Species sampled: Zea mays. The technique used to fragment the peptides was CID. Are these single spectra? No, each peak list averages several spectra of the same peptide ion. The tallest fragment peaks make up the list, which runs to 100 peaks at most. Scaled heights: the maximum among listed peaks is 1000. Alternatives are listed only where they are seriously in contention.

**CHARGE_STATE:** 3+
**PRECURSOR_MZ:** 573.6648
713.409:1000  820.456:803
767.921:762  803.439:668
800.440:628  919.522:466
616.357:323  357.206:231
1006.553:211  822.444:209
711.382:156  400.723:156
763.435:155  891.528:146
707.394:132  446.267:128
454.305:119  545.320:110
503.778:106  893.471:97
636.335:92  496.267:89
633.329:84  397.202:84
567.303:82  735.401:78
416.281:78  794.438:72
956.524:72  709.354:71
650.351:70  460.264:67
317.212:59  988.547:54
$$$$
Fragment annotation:
* 317.212 = y3
* 416.281 = y4
* 545.320 = y5
* 616.357 = y6
* 713.409 = y7
* 357.206 = y7^2
* 800.440 = y8
* 400.723 = y8^2
* 956.524 = y10
* 633.329 = y13^2
* 711.382 = y14^2
* 767.921 = y15^2
* 803.439 = y16^2
* 454.305 = b4
* 763.435 = b7
* 820.456 = b8
* 919.522 = b9
* 460.264 = b9^2
* 1006.553 = b10
* 503.778 = b10^2
* 794.438 = y16-18^2
* 988.547 = b10-18
* 891.528 = a9
* 397.202 = internal PAEV
* 496.267 = internal PAEVV
* 567.303 = internal PAEVVA
Match: LAIRPPDGVSPAEVVAK 0.99
Modifications: none; Formula: C77H131N21O23; Theoretical neutral mass: 1717.9727 Da; Matched intensity: 89%; Order taken from the database: P5-D7, V15-K17